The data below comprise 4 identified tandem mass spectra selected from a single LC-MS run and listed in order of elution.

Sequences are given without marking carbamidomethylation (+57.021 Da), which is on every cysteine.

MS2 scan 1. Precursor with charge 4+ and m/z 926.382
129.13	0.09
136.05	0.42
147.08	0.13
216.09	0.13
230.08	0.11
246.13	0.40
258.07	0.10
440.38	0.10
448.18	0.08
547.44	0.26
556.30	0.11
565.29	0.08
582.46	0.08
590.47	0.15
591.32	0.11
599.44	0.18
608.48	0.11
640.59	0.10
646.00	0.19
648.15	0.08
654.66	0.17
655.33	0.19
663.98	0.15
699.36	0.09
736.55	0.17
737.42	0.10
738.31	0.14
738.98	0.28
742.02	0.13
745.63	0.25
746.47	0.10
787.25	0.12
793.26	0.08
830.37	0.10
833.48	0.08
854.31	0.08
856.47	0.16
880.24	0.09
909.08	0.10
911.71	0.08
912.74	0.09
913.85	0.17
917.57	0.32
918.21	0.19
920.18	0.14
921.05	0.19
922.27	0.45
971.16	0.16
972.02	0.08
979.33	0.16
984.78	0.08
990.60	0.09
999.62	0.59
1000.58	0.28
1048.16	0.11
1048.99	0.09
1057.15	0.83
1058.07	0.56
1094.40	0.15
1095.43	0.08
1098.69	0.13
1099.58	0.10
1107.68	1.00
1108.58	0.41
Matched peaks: 147.08 = y1, 246.13 = y2, 448.18 = y4, 648.15 = y6, 742.02 = y13(2+), 856.47 = y15(2+), 971.16 = y17(2+), 999.62 = y18(2+), 1057.15 = y19(2+), 1107.68 = y20(2+), 738.98 = y20(3+), 793.26 = y21(3+), 258.07 = b2, 556.30 = b10(2+), 663.98 = b12(2+), 745.63 = b13(2+), 129.13 = y1-H2O, 880.24 = b8-NH3, 979.33 = b9-NH3, 1094.40 = b10-NH3, 230.08 = a2, 922.27 = parent-H2O(4+), 136.05 = Y immonium, 1095.43 = b10-NH3+i
Proposed peptide: QESQDHDGVDSQYTN[Deamidated]GTQNDDSERFEAAESDVK
Estimated confidence: strong, 90%
Runners-up: nothing close
Protein: Cell division control protein 3 (CDC3, P32457); Position in protein: 31-63

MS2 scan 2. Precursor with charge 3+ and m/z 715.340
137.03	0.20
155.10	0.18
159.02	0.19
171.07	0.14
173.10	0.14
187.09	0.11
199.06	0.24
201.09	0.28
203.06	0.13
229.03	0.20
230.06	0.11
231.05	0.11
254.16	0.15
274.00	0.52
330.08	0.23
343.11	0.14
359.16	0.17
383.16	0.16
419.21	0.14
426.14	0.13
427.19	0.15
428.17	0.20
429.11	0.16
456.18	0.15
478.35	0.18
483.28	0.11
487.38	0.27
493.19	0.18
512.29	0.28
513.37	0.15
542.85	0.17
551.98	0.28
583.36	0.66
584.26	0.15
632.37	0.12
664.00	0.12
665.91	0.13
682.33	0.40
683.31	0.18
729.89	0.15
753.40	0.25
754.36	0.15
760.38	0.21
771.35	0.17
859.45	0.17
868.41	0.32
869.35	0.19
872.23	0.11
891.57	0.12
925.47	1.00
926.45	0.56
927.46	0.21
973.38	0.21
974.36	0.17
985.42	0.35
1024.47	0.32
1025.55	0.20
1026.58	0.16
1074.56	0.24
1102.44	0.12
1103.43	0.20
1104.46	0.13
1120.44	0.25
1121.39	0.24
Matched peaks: 155.10 = y1, 254.16 = y2, 383.16 = y3, 512.29 = y4, 583.36 = y5, 682.33 = y6, 753.40 = y7, 868.41 = y8, 925.47 = y9, 1024.47 = y10, 159.02 = b2, 274.00 = b3, 1120.44 = b12, 426.14 = b5-H2O, 973.38 = b11-H2O, 487.38 = b11-H2O(2+), 1102.44 = b12-H2O, 359.16 = a4, 584.26 = y5+i, 683.31 = y6+i, 754.36 = y7+i, 869.35 = y8+i, 926.45 = y9+i, 974.36 = b11-H2O+i, 1025.55 = y10+i
Proposed peptide: TGDLGGSNSTTEVGDAVAEEVK[Label:13C(6)15N(2)]
Estimated confidence: very strong, 99%
Runners-up: nothing close
Protein: 3-isopropylmalate dehydrogenase (LEU2, P04173); Position in protein: 339-360

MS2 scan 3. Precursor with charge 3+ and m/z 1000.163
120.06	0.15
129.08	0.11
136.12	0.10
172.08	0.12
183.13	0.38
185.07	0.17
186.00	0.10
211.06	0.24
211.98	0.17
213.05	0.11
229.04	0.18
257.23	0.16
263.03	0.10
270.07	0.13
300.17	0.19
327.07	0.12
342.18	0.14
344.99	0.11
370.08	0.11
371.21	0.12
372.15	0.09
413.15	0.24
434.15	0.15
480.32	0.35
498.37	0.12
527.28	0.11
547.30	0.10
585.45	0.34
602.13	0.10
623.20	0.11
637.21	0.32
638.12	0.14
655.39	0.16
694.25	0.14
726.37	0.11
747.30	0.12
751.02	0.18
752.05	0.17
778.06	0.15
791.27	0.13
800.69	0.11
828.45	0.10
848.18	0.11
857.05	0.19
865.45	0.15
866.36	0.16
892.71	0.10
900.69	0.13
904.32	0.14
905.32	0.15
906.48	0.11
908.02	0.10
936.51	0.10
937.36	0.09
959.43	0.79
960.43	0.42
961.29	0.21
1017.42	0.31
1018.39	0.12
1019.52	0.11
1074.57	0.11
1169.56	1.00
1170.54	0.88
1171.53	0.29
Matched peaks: 434.15 = y4, 547.30 = y5, 747.30 = y7, 959.43 = y9, 480.32 = y9(2+), 1169.56 = y11, 585.45 = y11(2+), 263.03 = b2, 791.27 = b6, 904.32 = b7, 1017.42 = b8, 1074.57 = b9, 866.36 = b17(2+), 129.08 = y1-H2O, 778.06 = b15-H2O(2+), 828.45 = b16-H2O(2+), 857.05 = b17-H2O(2+), 637.21 = b12(2+) or b5-NH3, 120.06 = F immonium, 960.43 = y9+i, 1018.39 = b8+i, 1170.54 = y11+i
Proposed peptide: FDFEN[Deamidated]HLIGGAAIDATGVPLPDEALEASK
Estimated confidence: strong, 90%
Runners-up: nothing close
Protein: 3-isopropylmalate dehydrogenase (LEU2, P04173); Position in protein: 39-67

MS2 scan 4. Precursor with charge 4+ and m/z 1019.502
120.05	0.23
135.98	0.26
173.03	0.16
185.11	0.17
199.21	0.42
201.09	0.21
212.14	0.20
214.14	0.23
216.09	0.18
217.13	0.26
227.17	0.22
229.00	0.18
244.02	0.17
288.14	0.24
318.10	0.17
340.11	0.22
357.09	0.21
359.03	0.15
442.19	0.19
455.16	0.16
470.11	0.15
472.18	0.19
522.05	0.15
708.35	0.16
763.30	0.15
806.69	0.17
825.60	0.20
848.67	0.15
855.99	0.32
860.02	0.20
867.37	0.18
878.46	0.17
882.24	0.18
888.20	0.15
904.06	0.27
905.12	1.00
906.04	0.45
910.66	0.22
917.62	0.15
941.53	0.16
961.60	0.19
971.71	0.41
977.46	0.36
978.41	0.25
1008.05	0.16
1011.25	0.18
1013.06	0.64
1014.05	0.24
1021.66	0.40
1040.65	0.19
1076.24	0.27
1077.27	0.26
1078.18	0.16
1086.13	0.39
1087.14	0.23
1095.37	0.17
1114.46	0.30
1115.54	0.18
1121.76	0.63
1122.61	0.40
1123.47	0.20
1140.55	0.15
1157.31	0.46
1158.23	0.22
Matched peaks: 1114.46 = y10, 708.35 = y13(2+), 1021.66 = y18(2+), 1086.13 = y19(2+), 1121.76 = y20(2+), 1157.31 = y21(2+), 227.17 = b2, 470.11 = b5, 229.00 = y2-NH3, 1008.05 = b20-H2O(2+), 199.21 = a2, 977.46 = y9 or b10, 135.98 = Y immonium, 1115.54 = y10+i
Proposed peptide: IISGVYSGVTTVELDNLAAETCAYMTTVHPDYATLAAR selected as M+1
Estimated confidence: strong, 90%
Runners-up: nothing close
Protein: Ribonucleoside-diphosphate reductase large chain 2 (RNR3, P21672); Position in protein: 43-80

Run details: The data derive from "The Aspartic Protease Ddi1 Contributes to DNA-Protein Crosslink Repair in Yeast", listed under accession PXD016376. Biological source: Saccharomyces cerevisiae. The sample: material: chromatin fraction. Cleaved with trypsin. MS2 spectra: HCD, acquired on Orbitrap Fusion. Fragment m/z values are accurate only to about 0.5.